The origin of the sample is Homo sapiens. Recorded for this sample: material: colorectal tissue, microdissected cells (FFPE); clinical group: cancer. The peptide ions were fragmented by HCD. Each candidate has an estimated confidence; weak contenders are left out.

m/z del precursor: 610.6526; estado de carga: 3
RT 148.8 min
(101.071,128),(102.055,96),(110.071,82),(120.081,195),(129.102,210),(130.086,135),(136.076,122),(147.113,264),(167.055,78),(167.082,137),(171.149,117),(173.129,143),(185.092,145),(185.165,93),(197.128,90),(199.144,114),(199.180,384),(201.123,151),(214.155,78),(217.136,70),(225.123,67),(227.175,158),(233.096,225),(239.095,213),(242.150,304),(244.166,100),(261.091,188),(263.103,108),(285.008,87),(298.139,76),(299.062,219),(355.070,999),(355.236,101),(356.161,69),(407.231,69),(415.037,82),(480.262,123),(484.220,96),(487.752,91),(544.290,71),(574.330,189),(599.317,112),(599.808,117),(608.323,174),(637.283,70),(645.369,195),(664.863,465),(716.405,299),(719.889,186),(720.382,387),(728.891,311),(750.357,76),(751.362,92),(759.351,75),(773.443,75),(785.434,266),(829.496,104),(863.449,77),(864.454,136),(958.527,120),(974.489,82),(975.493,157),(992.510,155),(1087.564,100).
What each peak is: y1 +K 147.113, y5 574.330, y6 +A 645.369, y7 +A 716.405, y8 +L 829.496, y9 +E 958.527, y10++ +E 544.290, y11++ +Q 608.323, y12++ +L 664.863, y13++ +Q 728.891, y14++ +I 785.434, b2 +EM 261.091, y1-H2O 129.102, y1-NH3 130.086, y2-NH3 201.123, y11-H2O++ 599.317, y11-NH3++ 599.808, y13-H2O++ 719.889, y13-NH3++ 720.382, b3-H2O 356.161, b4-H2O 484.220, a1 102.055, a2 233.096, IQ-CO internal 214.155, IQ internal 242.150, IQL internal 355.236, Imm-Q 101.071
What it could be:
1. EMIQLQEELAAAERAK (99%)
Mods: none; Elemental formula: C77H132N22O27S; Mass error: +0.4 ppm; Share of listed intensity explained: 49%; Cleavages seen: 11 of 15; From protein: Myosin-9 (MYH9, P35579); Protein positions: 1681-1696; Order not fixed by the main ion series: E1-M2, A12-A15